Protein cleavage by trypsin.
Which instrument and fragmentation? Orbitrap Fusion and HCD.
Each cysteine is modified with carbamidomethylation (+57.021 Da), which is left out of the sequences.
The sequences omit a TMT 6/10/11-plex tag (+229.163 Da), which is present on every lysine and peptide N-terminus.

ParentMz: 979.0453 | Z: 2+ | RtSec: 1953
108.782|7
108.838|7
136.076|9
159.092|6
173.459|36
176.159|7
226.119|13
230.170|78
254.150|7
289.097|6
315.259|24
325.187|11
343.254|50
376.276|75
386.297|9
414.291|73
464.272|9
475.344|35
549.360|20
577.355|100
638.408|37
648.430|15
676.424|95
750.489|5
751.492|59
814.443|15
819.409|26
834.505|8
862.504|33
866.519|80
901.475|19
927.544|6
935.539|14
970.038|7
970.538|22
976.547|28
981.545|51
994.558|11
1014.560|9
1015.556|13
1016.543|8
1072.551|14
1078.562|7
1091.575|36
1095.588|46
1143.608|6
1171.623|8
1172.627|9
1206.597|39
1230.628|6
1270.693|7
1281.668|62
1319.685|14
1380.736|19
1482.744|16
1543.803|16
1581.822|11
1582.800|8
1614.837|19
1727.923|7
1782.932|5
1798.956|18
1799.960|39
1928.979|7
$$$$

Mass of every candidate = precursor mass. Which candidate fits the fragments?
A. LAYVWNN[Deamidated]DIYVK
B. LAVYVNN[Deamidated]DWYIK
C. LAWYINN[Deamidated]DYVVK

Answer: A (LAYVWNN[Deamidated]DIYVK). Matches (b and y ions) = 22 for A, 8 for B and 8 for C.

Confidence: very high, 99%
Fragment assignments: 376.276: y1; 475.344: y2; 638.408: y3; 751.492: y4; 866.519: y5; 981.545: y6; 1095.588: y7; 1281.668: y8; 1380.736: y9; 1543.803: y10; 1614.837: y11; 343.254: b1; 414.291: b2; 577.355: b3; 676.424: b4; 862.504: b5; 976.547: b6; 1091.575: b7; 1206.597: b8; 1319.685: b9; 1482.744: b10; 1581.822: b11; 1078.562: y7-17; 315.259: a1; 386.297: a2; 549.360: a3; 648.430: a4; 834.505: a5; 970.038: p-18^2; 970.538: p-17^2; 136.076: Y immonium; 159.092: W immonium; 230.170: whole tag